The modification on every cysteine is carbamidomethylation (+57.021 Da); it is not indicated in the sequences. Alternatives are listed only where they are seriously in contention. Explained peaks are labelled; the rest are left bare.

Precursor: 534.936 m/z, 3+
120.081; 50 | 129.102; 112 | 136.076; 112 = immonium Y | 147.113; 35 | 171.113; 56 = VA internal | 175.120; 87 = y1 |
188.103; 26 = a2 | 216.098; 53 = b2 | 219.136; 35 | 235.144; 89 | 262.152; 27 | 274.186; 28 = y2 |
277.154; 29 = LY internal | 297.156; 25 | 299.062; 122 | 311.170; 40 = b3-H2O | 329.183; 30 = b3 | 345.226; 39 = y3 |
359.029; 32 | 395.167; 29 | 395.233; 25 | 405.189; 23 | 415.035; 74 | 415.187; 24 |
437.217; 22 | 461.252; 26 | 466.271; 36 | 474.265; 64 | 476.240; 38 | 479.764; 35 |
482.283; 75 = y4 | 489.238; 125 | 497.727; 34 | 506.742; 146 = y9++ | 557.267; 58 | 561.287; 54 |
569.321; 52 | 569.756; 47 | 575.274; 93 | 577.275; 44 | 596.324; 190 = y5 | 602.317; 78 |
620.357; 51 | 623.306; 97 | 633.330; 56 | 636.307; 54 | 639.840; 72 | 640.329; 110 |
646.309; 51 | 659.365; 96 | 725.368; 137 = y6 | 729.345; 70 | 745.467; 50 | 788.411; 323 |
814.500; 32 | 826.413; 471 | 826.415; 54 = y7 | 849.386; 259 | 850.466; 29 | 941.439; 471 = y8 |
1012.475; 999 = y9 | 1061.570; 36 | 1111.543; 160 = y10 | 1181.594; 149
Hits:
1) NTLYVADTENHAVR, confident
PTMs: none; Chemical formula: C68H107N21O24; Calculated mass: 1601.7798 Da; Bond coverage: 12 of 13; Source protein: Thioredoxin domain-containing protein (CHLRE_13g586050v5, A0A2K3D0R0); Species: Chlamydomonas reinhardtii; Measured neutral mass: 1601.786 Da; Stretches of unproven order: N1-T2

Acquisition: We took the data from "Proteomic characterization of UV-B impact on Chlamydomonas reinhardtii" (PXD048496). The sample originates from Chlamydomonas reinhardtii. Conditions of this sample: material: cells, membrane-enriched pellet; treatment: UV-B; time: 16 h; medium: High Salt Medium. Protease: trypsin. Acquisition was done on Q Exactive HF.